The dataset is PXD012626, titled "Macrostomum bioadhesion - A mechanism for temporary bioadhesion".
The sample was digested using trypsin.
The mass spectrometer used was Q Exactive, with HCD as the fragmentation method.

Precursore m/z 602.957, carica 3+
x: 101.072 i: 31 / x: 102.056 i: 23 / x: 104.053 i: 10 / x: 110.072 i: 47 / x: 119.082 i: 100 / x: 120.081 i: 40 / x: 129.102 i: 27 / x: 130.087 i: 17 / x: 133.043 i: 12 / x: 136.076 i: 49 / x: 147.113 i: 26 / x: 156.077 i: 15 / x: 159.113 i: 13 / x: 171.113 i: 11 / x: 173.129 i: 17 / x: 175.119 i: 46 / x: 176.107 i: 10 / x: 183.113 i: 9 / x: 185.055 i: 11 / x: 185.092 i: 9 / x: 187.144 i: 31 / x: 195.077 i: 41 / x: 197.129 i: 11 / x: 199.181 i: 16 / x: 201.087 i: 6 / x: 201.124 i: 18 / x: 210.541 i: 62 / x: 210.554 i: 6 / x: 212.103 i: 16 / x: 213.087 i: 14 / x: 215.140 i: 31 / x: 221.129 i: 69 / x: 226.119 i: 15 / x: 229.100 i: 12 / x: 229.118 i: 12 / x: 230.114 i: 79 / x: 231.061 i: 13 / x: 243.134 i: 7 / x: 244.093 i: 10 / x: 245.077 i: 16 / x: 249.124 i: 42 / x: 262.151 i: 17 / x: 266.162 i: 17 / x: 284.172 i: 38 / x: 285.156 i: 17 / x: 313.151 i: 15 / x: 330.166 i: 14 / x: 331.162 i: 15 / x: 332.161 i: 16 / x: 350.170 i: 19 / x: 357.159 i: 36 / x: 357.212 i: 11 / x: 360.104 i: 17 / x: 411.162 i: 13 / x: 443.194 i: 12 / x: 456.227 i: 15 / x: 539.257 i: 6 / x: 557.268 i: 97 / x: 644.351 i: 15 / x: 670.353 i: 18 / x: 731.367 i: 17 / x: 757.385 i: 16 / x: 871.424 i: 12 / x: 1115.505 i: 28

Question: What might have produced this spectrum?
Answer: TQTFTLDENSIGSEHK
Posterior probability: 99%

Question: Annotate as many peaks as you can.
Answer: {"y1+": 147.113, "y2+": 284.172, "y5+": 557.268, "y6+": 670.353, "y7+": 757.385, "y8+": 871.424, "y10+": 1115.505, "b2+": 230.114, "b3+": 331.162, "y1-H2O+": 129.102, "y1-NH3+": 130.087, "y2-H2O+": 266.162, "y5-H2O+": 539.257, "b2-H2O+": 212.103, "b2-NH3+": 213.087, "b3-H2O+": 313.151, "internal TLD": 330.166, "internal TFT-H2O": 332.161, "internal TFT": 350.170, "internal GSEH": 411.162, "imm(Q)": 101.072, "imm(E)": 102.056, "imm(H)": 110.072, "imm(F)": 120.081}

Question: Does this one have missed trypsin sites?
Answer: No.

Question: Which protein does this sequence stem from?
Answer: Uncharacterized protein (BOX15_Mlig019412g3, A0A267DN73), residues 234 to 249; number of other genes with the same peptide: 3.

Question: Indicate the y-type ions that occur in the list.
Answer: y1, y2, y5, y6, y7, y8 and y10.

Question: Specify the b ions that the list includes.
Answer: b2 and b3.